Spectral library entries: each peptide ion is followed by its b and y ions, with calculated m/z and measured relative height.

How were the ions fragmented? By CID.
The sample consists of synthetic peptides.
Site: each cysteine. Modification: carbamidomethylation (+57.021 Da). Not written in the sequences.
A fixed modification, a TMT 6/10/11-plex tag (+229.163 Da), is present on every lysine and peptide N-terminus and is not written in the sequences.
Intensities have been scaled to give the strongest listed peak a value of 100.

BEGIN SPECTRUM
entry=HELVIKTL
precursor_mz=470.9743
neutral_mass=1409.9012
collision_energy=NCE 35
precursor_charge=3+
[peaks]
* 233.1496 | 15.4 = y(2)
* 248.6395 | 1.3 = b(2)++
* 305.1815 | 16.7 = b(3)++
* 352.2494 | 9.0 = y(4)++
* 354.7157 | 34.6 = b(4)++
* 367.2291 | 2.6 = b(1)
* 401.7836 | 9.0 = y(5)++
* 411.2578 | 20.5 = b(5)++
* 458.3257 | 2.6 = y(6)++
* 496.2717 | 5.1 = b(2)
* 589.8867 | 23.1 = b(6)++
* 590.4075 | 100.0 = y(3)
* 609.3558 | 15.4 = b(3)
* 640.4105 | 2.6 = b(7)++
* 703.4915 | 20.5 = y(4)
* 708.4242 | 15.4 = b(4)
* 802.5599 | 3.8 = y(5)
END SPECTRUM

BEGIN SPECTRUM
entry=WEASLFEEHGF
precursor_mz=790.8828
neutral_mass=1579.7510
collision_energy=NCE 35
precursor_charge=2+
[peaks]
* 360.1666 | 17.0 = y(3)
* 416.2495 | 3.0 = b(1)
* 489.2092 | 6.0 = y(4)
* 545.2921 | 11.0 = b(2)
* 616.3292 | 7.0 = b(3)
* 618.2518 | 4.0 = y(5)
* 679.8326 | 97.0 = b(9)++
* 703.3613 | 14.0 = b(4)
* 708.3433 | 100.0 = b(10)++
* 765.3203 | 6.0 = y(6)
* 816.4453 | 27.0 = b(5)
* 878.4043 | 2.0 = y(7)
* 963.5137 | 26.0 = b(6)
* 965.4363 | 5.0 = y(8)
* 1036.4734 | 6.0 = y(9)
* 1092.5563 | 48.0 = b(7)
* 1165.5160 | 3.0 = y(10)
* 1221.5989 | 92.0 = b(8)
END SPECTRUM

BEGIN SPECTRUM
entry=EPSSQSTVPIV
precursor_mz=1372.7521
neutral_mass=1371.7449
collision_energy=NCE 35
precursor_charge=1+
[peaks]
* 543.2976 | 2.1 = b(3)
* 630.3297 | 4.2 = b(4)
* 758.3882 | 12.6 = b(5)
* 845.4202 | 13.7 = b(6)
* 917.4938 | 2.1 = y(9)
* 946.4679 | 49.5 = b(7)
* 1014.5466 | 2.1 = y(10)
* 1045.5364 | 100.0 = b(8)
* 1142.5891 | 2.1 = b(9)
* 1255.6731 | 5.3 = b(10)
END SPECTRUM

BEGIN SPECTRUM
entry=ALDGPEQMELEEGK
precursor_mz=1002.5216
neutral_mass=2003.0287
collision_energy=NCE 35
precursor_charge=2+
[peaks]
* 301.2073 | 5.0 = b(1)
* 376.2757 | 3.0 = y(1)
* 414.2914 | 9.0 = b(2)
* 433.2972 | 14.0 = y(2)
* 529.3184 | 100.0 = b(3)
* 562.3398 | 11.0 = y(3)
* 586.3398 | 5.0 = b(4)
* 691.3824 | 8.0 = y(4)
* 804.4664 | 13.0 = y(5)
* 812.4351 | 9.0 = b(6)
* 852.4216 | 1.0 = y(13)++
* 933.5090 | 8.0 = y(6)
* 940.4937 | 8.0 = b(7)
* 1064.5496 | 9.0 = y(7)
* 1071.5342 | 4.0 = b(8)
* 1192.6082 | 7.0 = y(8)
* 1200.5768 | 9.0 = b(9)
* 1313.6609 | 5.0 = b(10)
* 1321.6508 | 3.0 = y(9)
* 1418.7035 | 7.0 = y(10)
* 1442.7035 | 8.0 = b(11)
* 1475.7250 | 98.0 = y(11)
* 1571.7461 | 9.0 = b(12)
* 1590.7518 | 9.0 = y(12)
* 1628.7676 | 2.0 = b(13)
* 1703.8359 | 4.0 = y(13)
END SPECTRUM

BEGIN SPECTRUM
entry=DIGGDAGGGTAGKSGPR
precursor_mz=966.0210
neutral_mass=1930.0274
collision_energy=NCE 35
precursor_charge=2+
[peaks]
* 329.1932 | 1.0 = y(3)
* 345.1971 | 10.0 = b(1)
* 416.2252 | 2.0 = y(4)
* 458.2812 | 4.0 = b(2)
* 515.3027 | 3.0 = b(3)
* 572.3242 | 3.0 = b(4)
* 587.3305 | 2.0 = y(11)++
* 622.8491 | 40.0 = y(12)++
* 680.3625 | 1.0 = y(13)++
* 687.3511 | 60.0 = b(5)
* 708.8733 | 2.0 = y(14)++
* 737.3840 | 3.0 = y(15)++
* 758.3882 | 8.0 = b(6)
* 773.4831 | 2.0 = y(5)
* 793.9260 | 100.0 = y(16)++
* 801.9280 | 1.0 = b(14)++
* 815.4097 | 4.0 = b(7)
* 830.5046 | 8.0 = y(6)
* 872.4312 | 3.0 = b(8)
* 878.9651 | 5.0 = b(16)++
* 901.5417 | 6.0 = y(7)
* 929.4526 | 3.0 = b(9)
* 1002.5894 | 3.0 = y(8)
* 1030.5002 | 2.0 = b(10)
* 1059.6108 | 4.0 = y(9)
* 1101.5374 | 3.0 = b(11)
* 1116.6323 | 4.0 = y(10)
* 1158.5588 | 2.0 = b(12)
* 1173.6538 | 10.0 = y(11)
* 1244.6909 | 60.0 = y(12)
* 1359.7178 | 2.0 = y(13)
* 1416.7393 | 2.0 = y(14)
* 1473.7607 | 8.0 = y(15)
* 1515.8168 | 1.0 = b(13)
* 1586.8448 | 7.0 = y(16)
* 1602.8488 | 1.0 = b(14)
* 1756.9230 | 2.0 = b(16)
END SPECTRUM

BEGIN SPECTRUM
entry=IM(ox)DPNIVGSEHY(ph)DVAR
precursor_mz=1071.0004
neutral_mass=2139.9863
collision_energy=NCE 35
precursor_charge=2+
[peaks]
* 343.2543 | 4.0 = b(1)
* 345.2245 | 4.0 = y(3)
* 490.2897 | 3.0 = b(2)
* 557.2217 | 1.0 = y(9)++
* 605.3166 | 62.0 = b(3)
* 606.7559 | 11.0 = y(10)++
* 663.2979 | 1.0 = y(11)++
* 702.3694 | 2.0 = b(4)
* 703.2811 | 2.0 = y(5)
* 719.8635 | 2.0 = b(11)++
* 768.8458 | 3.0 = y(13)++
* 816.4123 | 6.0 = b(5)
* 826.3593 | 1.0 = y(14)++
* 840.3400 | 12.0 = y(6)
* 841.3784 | 6.0 = b(12)++
* 898.8918 | 7.0 = b(13)++
* 899.8770 | 1.0 = y(15)++
* 929.4964 | 7.0 = b(6)
* 948.4260 | 2.0 = b(14)++
* 983.9446 | 6.0 = b(15)++
* 1028.5648 | 15.0 = b(7)
* 1056.4147 | 1.0 = y(8)
* 1085.5863 | 4.0 = b(8)
* 1113.4360 | 15.0 = y(9)
* 1212.5045 | 7.0 = y(10)
* 1301.6609 | 7.0 = b(10)
* 1325.5885 | 5.0 = y(11)
* 1438.7197 | 20.0 = b(11)
* 1439.6315 | 12.0 = y(12)
* 1536.6842 | 100.0 = y(13)
* 1651.7112 | 3.0 = y(14)
* 1681.7494 | 1.0 = b(12)
* 1796.7764 | 6.0 = b(13)
* 1798.7466 | 2.0 = y(15)
* 1966.8820 | 2.0 = b(15)
END SPECTRUM

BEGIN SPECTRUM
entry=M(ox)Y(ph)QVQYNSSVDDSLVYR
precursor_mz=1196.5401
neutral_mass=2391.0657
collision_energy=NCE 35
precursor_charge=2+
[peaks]
* 338.1823 | 3.0 = y(2)
* 377.2056 | 2.0 = b(1)
* 437.2507 | 4.0 = y(3)
* 550.3348 | 4.0 = y(4)
* 570.7802 | 2.0 = y(10)++
* 620.2353 | 4.0 = b(2)
* 637.3668 | 100.0 = y(5)
* 709.3333 | 3.0 = y(12)++
* 748.2938 | 7.0 = b(3)
* 752.3937 | 69.0 = y(6)
* 773.3626 | 3.0 = y(13)++
* 822.8969 | 1.0 = y(14)++
* 847.3622 | 20.0 = b(4)
* 867.4207 | 25.0 = y(7)
* 886.9261 | 2.0 = y(15)++
* 966.4891 | 13.0 = y(8)
* 975.4208 | 21.0 = b(5)
* 1008.4410 | 4.0 = y(16)++
* 1053.5211 | 21.0 = y(9)
* 1138.4841 | 60.0 = b(6)
* 1140.5531 | 34.0 = y(10)
* 1252.5271 | 15.0 = b(7)
* 1254.5961 | 24.0 = y(11)
* 1339.5591 | 2.0 = b(8)
* 1417.6594 | 30.0 = y(12)
* 1426.5912 | 1.0 = b(9)
* 1525.6595 | 2.0 = b(10)
* 1545.7180 | 20.0 = y(13)
* 1640.6865 | 35.0 = b(11)
* 1644.7864 | 10.0 = y(14)
* 1755.7135 | 35.0 = b(12)
* 1772.8450 | 4.0 = y(15)
END SPECTRUM

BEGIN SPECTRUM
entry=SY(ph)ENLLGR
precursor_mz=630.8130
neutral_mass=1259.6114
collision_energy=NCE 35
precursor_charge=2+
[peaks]
* 229.6579 | 2.0 = y(4)++
* 232.1404 | 47.0 = y(2)
* 286.6794 | 3.0 = y(5)++
* 317.2022 | 8.0 = b(1)
* 345.2245 | 49.0 = y(3)
* 458.3085 | 42.0 = y(4)
* 472.7155 | 1.0 = y(7)++
* 560.2319 | 10.0 = b(2)
* 572.3515 | 75.0 = y(5)
* 689.2745 | 55.0 = b(3)
* 701.3940 | 7.0 = y(6)
* 803.3174 | 60.0 = b(4)
* 916.4015 | 100.0 = b(5)
* 944.4237 | 12.0 = y(7)
* 1029.4856 | 98.0 = b(6)
* 1086.5070 | 74.0 = b(7)
END SPECTRUM

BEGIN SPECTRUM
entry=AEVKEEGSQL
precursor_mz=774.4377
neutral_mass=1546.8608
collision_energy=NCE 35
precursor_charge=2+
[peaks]
* 301.2073 | 7.0 = b(1)
* 430.2499 | 18.0 = b(2)
* 508.3130 | 27.0 = b(5)++
* 529.3184 | 9.0 = b(3)
* 559.8163 | 7.0 = y(8)++
* 572.8344 | 67.0 = b(6)++
* 601.3451 | 22.0 = b(7)++
* 624.3376 | 5.0 = y(9)++
* 644.8611 | 42.0 = b(8)++
* 662.2991 | 6.0 = y(6)
* 708.8904 | 100.0 = b(9)++
* 886.5762 | 6.0 = b(4)
* 1015.6188 | 5.0 = b(5)
* 1019.5571 | 12.0 = y(7)
* 1118.6255 | 15.0 = y(8)
* 1144.6614 | 3.0 = b(6)
* 1201.6829 | 2.0 = b(7)
* 1247.6681 | 9.0 = y(9)
* 1288.7148 | 3.0 = b(8)
END SPECTRUM

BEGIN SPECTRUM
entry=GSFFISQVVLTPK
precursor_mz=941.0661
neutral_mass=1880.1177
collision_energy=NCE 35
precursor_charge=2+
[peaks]
* 374.2237 | 3.0 = b(2)
* 376.2757 | 19.0 = y(1)
* 473.3285 | 100.0 = y(2)
* 521.2921 | 10.0 = b(3)
* 574.3762 | 27.0 = y(3)
* 668.3605 | 33.0 = b(4)
* 687.4603 | 25.0 = y(4)
* 754.4579 | 2.0 = y(11)++
* 781.4446 | 31.0 = b(5)
* 786.5287 | 27.0 = y(5)
* 868.4766 | 12.0 = b(6)
* 885.5970 | 15.0 = y(6)
* 996.5352 | 27.0 = b(7)
* 1013.6556 | 5.0 = y(7)
* 1095.6036 | 46.0 = b(8)
* 1100.6876 | 23.0 = y(8)
* 1194.6720 | 46.0 = b(9)
* 1213.7717 | 8.0 = y(9)
* 1307.7561 | 40.0 = b(10)
* 1360.8402 | 4.0 = y(10)
* 1408.8037 | 46.0 = b(11)
* 1507.9086 | 1.0 = y(11)
END SPECTRUM

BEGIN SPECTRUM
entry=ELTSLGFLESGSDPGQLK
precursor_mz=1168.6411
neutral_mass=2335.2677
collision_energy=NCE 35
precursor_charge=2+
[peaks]
* 359.2128 | 2.0 = b(1)
* 376.2757 | 5.0 = y(1)
* 472.2969 | 3.0 = b(2)
* 489.3598 | 4.0 = y(2)
* 573.3445 | 5.0 = b(3)
* 617.4184 | 3.0 = y(3)
* 660.3766 | 7.0 = b(4)
* 674.4398 | 2.0 = y(4)
* 753.9037 | 2.0 = y(12)++
* 771.4926 | 100.0 = y(5)
* 773.4606 | 12.0 = b(5)
* 830.4821 | 9.0 = b(6)
* 886.5195 | 3.0 = y(6)
* 973.5516 | 2.0 = y(7)
* 977.5505 | 13.0 = b(7)
* 1030.5730 | 6.0 = y(8)
* 1090.6345 | 13.0 = b(8)
* 1117.6051 | 10.0 = y(9)
* 1219.6771 | 15.0 = b(9)
* 1246.6477 | 6.0 = y(10)
* 1306.7092 | 5.0 = b(10)
* 1359.7317 | 7.0 = y(11)
* 1363.7307 | 2.0 = b(11)
* 1450.7627 | 3.0 = b(12)
* 1506.8002 | 3.0 = y(12)
* 1563.8217 | 11.0 = y(13)
* 1565.7897 | 68.0 = b(13)
* 1676.9056 | 2.0 = y(14)
* 1719.8639 | 1.0 = b(15)
* 1763.9377 | 3.0 = y(15)
* 1847.9225 | 2.0 = b(16)
* 1864.9854 | 2.0 = y(16)
* 1961.0065 | 2.0 = b(17)
* 1978.0695 | 1.0 = y(17)
END SPECTRUM

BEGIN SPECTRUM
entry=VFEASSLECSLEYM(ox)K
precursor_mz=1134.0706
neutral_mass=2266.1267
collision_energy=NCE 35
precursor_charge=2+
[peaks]
* 329.2386 | 13.0 = b(1)
* 376.2757 | 23.0 = y(1)
* 476.3070 | 27.0 = b(2)
* 523.3112 | 9.0 = y(2)
* 605.3496 | 86.0 = b(3)
* 676.3867 | 57.0 = b(4)
* 686.3745 | 29.0 = y(3)
* 752.8649 | 10.0 = y(10)++
* 763.4188 | 49.0 = b(5)
* 815.4171 | 20.0 = y(4)
* 831.8995 | 1.0 = y(12)++
* 850.4508 | 42.0 = b(6)
* 928.5011 | 12.0 = y(5)
* 963.5349 | 40.0 = b(7)
* 969.9550 | 1.0 = y(14)++
* 1015.5331 | 23.0 = y(6)
* 1092.5775 | 100.0 = b(8)
* 1175.5638 | 46.0 = y(7)
* 1252.6082 | 30.0 = b(9)
* 1304.6064 | 49.0 = y(8)
* 1339.6401 | 22.0 = b(10)
* 1417.6904 | 23.0 = y(9)
* 1452.7242 | 20.0 = b(11)
* 1504.7225 | 28.0 = y(10)
* 1581.7668 | 79.0 = b(12)
* 1591.7545 | 32.0 = y(11)
* 1662.7916 | 29.0 = y(12)
* 1744.8301 | 33.0 = b(13)
* 1791.8342 | 10.0 = y(13)
* 1891.8655 | 9.0 = b(14)
* 1938.9026 | 22.0 = y(14)
END SPECTRUM